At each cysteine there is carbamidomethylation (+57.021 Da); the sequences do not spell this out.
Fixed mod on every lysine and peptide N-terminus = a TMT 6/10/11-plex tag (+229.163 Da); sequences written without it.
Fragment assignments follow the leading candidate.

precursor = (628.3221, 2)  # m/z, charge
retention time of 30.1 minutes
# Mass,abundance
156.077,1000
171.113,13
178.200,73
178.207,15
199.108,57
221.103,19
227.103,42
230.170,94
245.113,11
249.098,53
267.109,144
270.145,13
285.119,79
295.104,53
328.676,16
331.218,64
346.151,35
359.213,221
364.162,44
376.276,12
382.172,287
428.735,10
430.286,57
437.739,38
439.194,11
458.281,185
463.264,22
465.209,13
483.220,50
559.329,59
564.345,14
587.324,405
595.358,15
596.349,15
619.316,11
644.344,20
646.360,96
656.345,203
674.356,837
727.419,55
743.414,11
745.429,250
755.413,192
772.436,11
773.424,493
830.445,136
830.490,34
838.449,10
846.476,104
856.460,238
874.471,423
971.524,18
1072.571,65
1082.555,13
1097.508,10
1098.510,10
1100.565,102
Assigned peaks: 156.077 = y1, 171.113 = internal TP-CO, 199.108 = internal TP, 227.103 = internal PE, 230.170 = tag ion, 267.109 = y2-H2O, 285.119 = y2, 331.218 = a1, 359.213 = b1, 364.162 = y3-H2O, 382.172 = y3, 430.286 = a2, 458.281 = b2, 465.209 = y4-H2O, 483.220 = y4, 559.329 = a3, 587.324 = b3, 619.316 = p-H2O^2+, 646.360 = a4, 656.345 = b4-H2O, 674.356 = b4, 745.429 = a5, 755.413 = b5-H2O, 773.424 = b5, 846.476 = a6, 856.460 = b6-H2O, 874.471 = b6, 971.524 = b7, 1072.571 = a8, 1082.555 = b8-H2O, 1100.565 = b8
Assignment: EVESVTPEH
Probability: 99%
Chemical formula: C51[13C]4H87N12[15N]O20 | Monoisotopic mass: 1254.6295 Da | Precursor mass error: +0.1 ppm | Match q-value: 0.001 | Protein: Trifunctional enzyme subunit alpha, mitochondrial (Hadha, Q8BMS1) | Residues: 461-469 | Neutral mass: 1254.630 Da | Stretches of unproven order: none

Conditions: Sample: Mus musculus. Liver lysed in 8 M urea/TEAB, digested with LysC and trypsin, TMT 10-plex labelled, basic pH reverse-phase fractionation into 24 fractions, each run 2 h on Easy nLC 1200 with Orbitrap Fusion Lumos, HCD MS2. Digest: trypsin. Note that the data were acquired on Orbitrap Fusion Lumos with HCD fragmentation.